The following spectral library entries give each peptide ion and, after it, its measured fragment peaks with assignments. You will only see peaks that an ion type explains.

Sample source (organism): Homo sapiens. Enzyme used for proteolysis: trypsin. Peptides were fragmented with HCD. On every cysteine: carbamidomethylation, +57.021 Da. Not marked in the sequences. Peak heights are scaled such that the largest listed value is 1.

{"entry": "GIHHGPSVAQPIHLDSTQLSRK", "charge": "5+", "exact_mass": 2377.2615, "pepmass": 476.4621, "ions": [[101.072,0.52,"imm. Q"],[110.072,1.00,"imm. H"],[129.103,0.23,"y1-18"],[143.118,0.86,"a2"],[147.113,0.11,"y1"],[159.113,0.24,"int. SV-28"],[171.113,0.13,"b2"],[187.108,0.11,"int. SV"],[200.103,0.27,"int. AQ"],[201.124,0.18,"int. LS"],[223.156,0.17,"int. IH-28"],[251.151,0.26,"int. IH"],[275.125,0.25,"int. HH"],[307.685,0.15,"y5-17^2"],[308.172,0.22,"b3"],[334.667,0.16,"b7-18^2"],[343.672,0.24,"b7^2"],[348.204,0.15,"int. PIH"],[384.201,0.24,"b8-18^2"],[390.246,0.74,"y3"],[393.207,0.29,"b8^2"],[428.726,0.48,"b9^2"],[445.231,0.15,"b4"],[492.755,0.30,"b10^2"],[502.253,0.27,"b5"],[503.331,0.78,"y4"],[576.314,0.18,"int. PIHLD"],[592.824,0.70,"y10^2"],[614.363,0.19,"y5-17"],[631.389,0.23,"y5"],[668.327,0.22,"b7-18"],[686.338,0.26,"b7"],[697.892,0.79,"y12^2"],[753.411,0.21,"y13-17^2"],[785.404,0.12,"b8"],[797.441,0.13,"y14^2"],[797.942,0.15,"y14^2 13C"],[819.471,0.16,"y7"],[856.442,0.25,"b9"],[934.496,0.35,"y8"],[984.504,0.15,"b10"],[1047.579,0.21,"y9"]]}
Chance of being right: 99%

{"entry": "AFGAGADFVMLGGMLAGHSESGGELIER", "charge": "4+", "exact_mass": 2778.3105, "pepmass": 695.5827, "ions": [[110.071,0.05,"imm. H"],[120.081,0.34,"imm. F"],[175.118,0.12,"y1"],[191.118,0.26,"a2"],[195.088,0.05,"int. GH"],[219.113,0.12,"b2"],[244.092,0.06,"int. GAD"],[246.090,0.05,"int. GGM"],[276.133,0.09,"b3"],[302.152,0.05,"int. MLG"],[304.162,0.06,"y2"],[354.140,0.05,"int. HSE"],[417.244,0.10,"y3"],[530.333,0.11,"y4"],[572.248,0.05,"b7-18"],[590.256,0.08,"b7"],[598.290,0.05,"y11-18^2"],[607.293,0.16,"y11^2"],[635.805,0.14,"y12^2"],[662.319,0.08,"y13-18^2"],[671.323,0.23,"y13^2"],[718.862,0.05,"y14-18^2"],[719.308,0.08,"b8-18"],[727.864,0.21,"y14^2"],[737.321,0.16,"b8"],[773.413,0.10,"y7"],[793.382,0.09,"y15^2"],[821.894,0.25,"y16^2"],[836.391,0.23,"b9"],[841.402,0.09,"y17-18^2"],[841.899,0.11,"y17-17^2"],[850.404,1.00,"y17^2"],[860.448,0.18,"y8"],[906.947,0.26,"y18^2"],[949.423,0.06,"b10-18"],[967.430,0.16,"b10"],[972.470,0.21,"y19^2"],[989.486,0.13,"y9"],[1076.520,0.39,"y10"],[1213.579,0.07,"y11"],[1270.597,0.21,"y12"],[1341.641,0.13,"y13"]]}
Chance of being right: 98%

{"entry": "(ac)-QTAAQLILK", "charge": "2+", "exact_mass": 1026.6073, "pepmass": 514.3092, "ions": [[101.071,0.09,"imm. Q"],[129.102,0.23,"y1-18"],[130.085,0.23,"y1-17"],[143.081,0.35,"a1"],[147.112,0.54,"y1"],[199.181,0.10,"int. LI-28"],[200.103,0.10,"int. AQ"],[227.175,0.07,"int. LI"],[242.187,0.06,"y2-18"],[244.129,0.16,"a2"],[254.114,0.13,"b2-18"],[255.096,0.24,"b2-17"],[260.196,0.46,"y2"],[271.138,0.16,"int. AAQ"],[272.123,0.17,"b2"],[313.188,0.12,"int. AQL"],[326.134,0.16,"b3-17"],[355.235,0.07,"int. QLI"],[373.281,0.21,"y3"],[384.222,0.17,"int. AAQL"],[396.191,0.06,"b4-18"],[414.199,0.07,"b4"],[486.359,0.16,"y4"],[505.304,0.35,"prec-18^2"],[525.231,0.07,"b5-17"],[542.255,0.16,"b5"],[614.421,0.26,"y5"],[685.459,0.71,"y6"],[756.493,1.00,"y7"],[857.540,0.29,"y8"]]}
Chance of being right: 99%